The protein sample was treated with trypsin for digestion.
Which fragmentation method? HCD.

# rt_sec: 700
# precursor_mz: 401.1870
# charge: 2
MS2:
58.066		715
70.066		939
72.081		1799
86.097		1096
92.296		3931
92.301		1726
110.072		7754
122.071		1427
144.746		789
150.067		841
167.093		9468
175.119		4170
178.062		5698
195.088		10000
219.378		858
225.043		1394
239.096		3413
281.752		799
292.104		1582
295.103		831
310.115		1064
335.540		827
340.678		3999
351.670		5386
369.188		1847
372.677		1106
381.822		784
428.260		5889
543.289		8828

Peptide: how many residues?
7 residues in total.

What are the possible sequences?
{"GHDM(ox)GLR": 0.98}

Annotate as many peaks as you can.
b2	195.088
a2	167.093
y5-CH4SO	543.289
immonium H	110.072
y4-CH4SO	428.260
y1	175.119
y6-CH4SO 2+	340.678
p-CH4SO 2+	369.188
b3-H2O	292.104
y6 2+	372.677
immonium L/I	86.097
b3	310.115

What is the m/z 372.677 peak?
The peak at m/z 372.677 is y6 2+: the last 6 residues (HDMGLR), charge 2+.

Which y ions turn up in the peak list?
y1 and y6.

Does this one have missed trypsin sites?
No missed sites.